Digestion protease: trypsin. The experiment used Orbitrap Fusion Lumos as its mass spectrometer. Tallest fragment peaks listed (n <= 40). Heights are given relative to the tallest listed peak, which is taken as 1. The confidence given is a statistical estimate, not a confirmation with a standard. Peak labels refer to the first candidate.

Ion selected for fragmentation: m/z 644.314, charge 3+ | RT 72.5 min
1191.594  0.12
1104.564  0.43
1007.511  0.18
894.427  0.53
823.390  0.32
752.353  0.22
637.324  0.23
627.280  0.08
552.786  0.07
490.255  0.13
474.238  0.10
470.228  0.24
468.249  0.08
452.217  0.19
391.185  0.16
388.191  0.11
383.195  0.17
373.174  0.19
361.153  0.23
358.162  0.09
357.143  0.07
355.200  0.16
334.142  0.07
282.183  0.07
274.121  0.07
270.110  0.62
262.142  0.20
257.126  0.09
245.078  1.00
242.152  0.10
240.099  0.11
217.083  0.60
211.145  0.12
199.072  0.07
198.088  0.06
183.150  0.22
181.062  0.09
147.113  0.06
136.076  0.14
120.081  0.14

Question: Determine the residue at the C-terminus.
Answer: Lysine [K].

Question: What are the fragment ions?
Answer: y1 +K (147.11) | y2 +D (262.14) | y3 +E (391.19) | y4 +V (490.26) | y5 +F (637.32) | y6 +D (752.35) | y7 +A (823.39) | y8 +A (894.43) | y9 +L (1007.51) | y10 +P (1104.56) | y10++ (552.79) | y11 +S (1191.59) | b2 +DE (245.08) | b3 +L (358.16) | y3-H2O (373.17) | a2 (217.08) | internal-LP-CO (183.15) | internal-LP (211.15) | internal-PGD (270.11) | internal-PLA (282.18) | internal-ADF (334.14) | internal-LPGD (383.20) | internal-PLAAD (468.25) | internal-PGDLS (470.23) | immonium F (120.08)

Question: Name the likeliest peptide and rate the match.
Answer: DELPGDLSPLAADFVEDK
Confidence: almost certain, 99%

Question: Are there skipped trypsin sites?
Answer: None present.